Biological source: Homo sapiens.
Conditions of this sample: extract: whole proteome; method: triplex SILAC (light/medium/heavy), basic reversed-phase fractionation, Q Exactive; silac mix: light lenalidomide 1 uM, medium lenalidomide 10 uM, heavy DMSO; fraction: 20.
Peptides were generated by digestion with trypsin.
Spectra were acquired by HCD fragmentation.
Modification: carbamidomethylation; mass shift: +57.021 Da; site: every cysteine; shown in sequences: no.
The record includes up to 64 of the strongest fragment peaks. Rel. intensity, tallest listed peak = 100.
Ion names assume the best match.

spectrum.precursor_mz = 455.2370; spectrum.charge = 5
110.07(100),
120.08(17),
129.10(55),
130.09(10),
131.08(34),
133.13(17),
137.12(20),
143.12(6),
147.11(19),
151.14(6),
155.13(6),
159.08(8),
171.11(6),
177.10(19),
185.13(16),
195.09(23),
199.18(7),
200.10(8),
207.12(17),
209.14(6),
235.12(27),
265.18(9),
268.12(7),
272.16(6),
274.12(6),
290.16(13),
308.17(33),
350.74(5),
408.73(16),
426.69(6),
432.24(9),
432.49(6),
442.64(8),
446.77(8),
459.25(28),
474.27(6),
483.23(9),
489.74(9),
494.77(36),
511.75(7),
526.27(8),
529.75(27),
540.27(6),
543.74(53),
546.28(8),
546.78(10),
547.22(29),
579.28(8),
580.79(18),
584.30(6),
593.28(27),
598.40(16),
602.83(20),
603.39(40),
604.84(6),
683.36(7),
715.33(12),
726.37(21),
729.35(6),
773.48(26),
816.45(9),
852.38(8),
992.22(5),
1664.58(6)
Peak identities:
imm(H): 110.07
y1-H2O: 129.10
y1-NH3: 130.09
y1: 147.11
internal-VAT: 272.16
b4++: 274.12
y8++: 408.73
b7++: 426.69
y9++: 459.25
y14+++: 474.27
b4-CH4SO: 483.23
y10++: 494.77
internal-PAHPH: 540.27
b9++: 543.74
b4: 547.22
b10++: 593.28
b6: 715.33
y8: 816.45
b7: 852.38
Possible peptides: {"M(ox)RQDPAHPHVVATGGKENALK": "good"}
Bond coverage: 9 of 20 | Order taken from the database: M1-D4, P5-A6, P8-H9, G14-L20